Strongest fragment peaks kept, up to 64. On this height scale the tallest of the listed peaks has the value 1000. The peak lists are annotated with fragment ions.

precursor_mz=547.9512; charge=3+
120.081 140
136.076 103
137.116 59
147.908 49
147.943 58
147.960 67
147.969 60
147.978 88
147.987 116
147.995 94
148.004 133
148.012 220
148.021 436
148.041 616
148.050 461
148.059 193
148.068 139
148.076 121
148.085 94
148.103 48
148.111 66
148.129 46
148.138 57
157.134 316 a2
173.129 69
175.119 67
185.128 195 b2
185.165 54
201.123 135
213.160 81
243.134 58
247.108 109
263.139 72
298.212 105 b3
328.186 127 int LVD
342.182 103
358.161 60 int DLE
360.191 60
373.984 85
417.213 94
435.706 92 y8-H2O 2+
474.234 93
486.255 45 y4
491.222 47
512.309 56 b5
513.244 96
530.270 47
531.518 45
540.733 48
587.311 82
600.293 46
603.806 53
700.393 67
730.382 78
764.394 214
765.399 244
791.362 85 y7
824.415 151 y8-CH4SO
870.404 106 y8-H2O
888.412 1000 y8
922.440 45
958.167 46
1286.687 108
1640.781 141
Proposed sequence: AILVDLEPGTM(+15.99)DSVR(+10.01)
How sure: good
Other possibilities: none
Modified residues: oxidation on M11 and a heavy SILAC label on R15 | Formula: C63[13C]6H118N14[15N]4O25S | Theoretical neutral mass: 1640.8319 Da | Precursor error: -0.1 ppm | Intensity explained: 28% | Bonds covered: 6 of 14 | Precursor neutral mass: 1640.832 Da | Order not fixed by the main ion series: A1-I2, V4-D5, L6-E7, G9-M11, D12-R15

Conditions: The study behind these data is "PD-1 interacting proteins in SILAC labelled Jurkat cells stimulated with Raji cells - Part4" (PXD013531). The sample analysed here came from Homo sapiens. Recorded for this sample: strain: Jurkat T cells with heavy-labelled Raji B cells; material: PD-1-OST affinity-purified complexes from cell lysate; extract: Strep-Tactin affinity purification. Digestion enzyme: trypsin. Note that the instrument was Orbitrap Fusion Lumos. Fragment m/z values are singly charged equivalents where a charge could be assigned, and as recorded otherwise.